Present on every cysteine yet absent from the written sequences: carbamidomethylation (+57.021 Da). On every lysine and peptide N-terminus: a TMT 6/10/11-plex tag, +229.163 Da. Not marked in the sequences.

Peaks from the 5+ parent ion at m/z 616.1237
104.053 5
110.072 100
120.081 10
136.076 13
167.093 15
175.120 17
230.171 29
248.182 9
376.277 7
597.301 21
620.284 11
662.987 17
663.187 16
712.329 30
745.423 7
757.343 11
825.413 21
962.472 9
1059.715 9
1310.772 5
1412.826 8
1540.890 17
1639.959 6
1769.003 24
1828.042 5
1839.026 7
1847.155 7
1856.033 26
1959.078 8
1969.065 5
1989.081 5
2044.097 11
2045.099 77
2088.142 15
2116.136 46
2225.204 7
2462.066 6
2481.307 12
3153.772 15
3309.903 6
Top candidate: NRPGSALEKEVESMGAHLN[Deamidated]AYSTR
Posterior probability: 90%
Competing matches: -
Elemental formula: C125[13C]8H216N36[15N]2O43S
Calculated monoisotopic mass: 3075.5813 Da
Precursor error: +0.3 ppm
Share of listed intensity explained: 50%
Observed mass: 3075.582 Da
Stretches of unproven order: N1-E10, M14-G15, A20-T23
Fragment annotation:
175.12 → y1
597.30 → y5
712.33 → y6
825.41 → y7
962.47 → y8
1540.89 → b10
1639.96 → b11
1769.00 → b12
1856.03 → b13
2044.10 → b15
1969.07 → b14-H2O
1828.04 → a13
104.05 → imm(M)
110.07 → imm(H)
136.08 → imm(Y)
230.17 → whole tag

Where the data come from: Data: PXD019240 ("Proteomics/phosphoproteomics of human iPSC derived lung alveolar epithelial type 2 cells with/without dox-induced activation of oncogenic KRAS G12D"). The sample is from Homo sapiens. Sample details: strain: iPSC line with NKX2-1 GFP and SFTPC tdTomato reporters; material: iPSC-derived alveolar epithelial type 2 cells; genotype: doxycycline-inducible KRAS G12D in AAVS1; extract: whole proteome; tmt mix: doxycycline vs vehicle. Proteins were subjected to digestion with trypsin. What were the spectra measured on? Q Exactive HF-X. Processing: isotope clusters collapsed and converted to charge 1; other peaks left as measured.